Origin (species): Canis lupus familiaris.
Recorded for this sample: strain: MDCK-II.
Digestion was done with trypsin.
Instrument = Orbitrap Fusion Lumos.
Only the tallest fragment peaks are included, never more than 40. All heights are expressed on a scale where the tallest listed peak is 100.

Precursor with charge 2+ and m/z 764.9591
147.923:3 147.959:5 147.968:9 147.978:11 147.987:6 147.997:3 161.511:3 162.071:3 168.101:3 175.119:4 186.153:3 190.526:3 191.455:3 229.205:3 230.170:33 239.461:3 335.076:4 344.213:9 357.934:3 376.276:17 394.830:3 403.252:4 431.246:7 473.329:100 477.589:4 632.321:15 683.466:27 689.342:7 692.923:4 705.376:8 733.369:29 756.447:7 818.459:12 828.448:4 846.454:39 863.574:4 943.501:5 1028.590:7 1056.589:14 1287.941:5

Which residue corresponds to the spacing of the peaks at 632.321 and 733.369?
A difference of 101.048 is observed; it matches threonine (T), residue mass 101.048.

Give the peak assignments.
376.276: y1 +K[TMT6plex]
473.329: y2 +P
683.466: y4 +PI
344.213: b1 +[TMT6plex]-N
431.246: b2 +S
632.321: b4 +SN
733.369: b5 +T
846.454: b6 +L
943.501: b7 +P
1056.589: b8 +I
828.448: b6-H2O
403.252: a2
705.376: a5
818.459: a6
1028.590: a8
756.447: precursor-NH3^2
230.170: tag ion

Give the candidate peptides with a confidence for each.
[TMT6plex]-NSSNTLPIPK[TMT6plex]
Estimated confidence: 99%
Alternatives: n/a

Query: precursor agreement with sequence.
The theoretical value, m/z 764.9586, yields a relative error of +0.7 ppm.

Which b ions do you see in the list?
b1, b2, b4, b5, b6, b7 and b8.

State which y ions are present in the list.
y1, y2 and y4.

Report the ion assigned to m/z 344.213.
What appears at m/z 344.213 is b1, namely the first residue (N), charge 1+.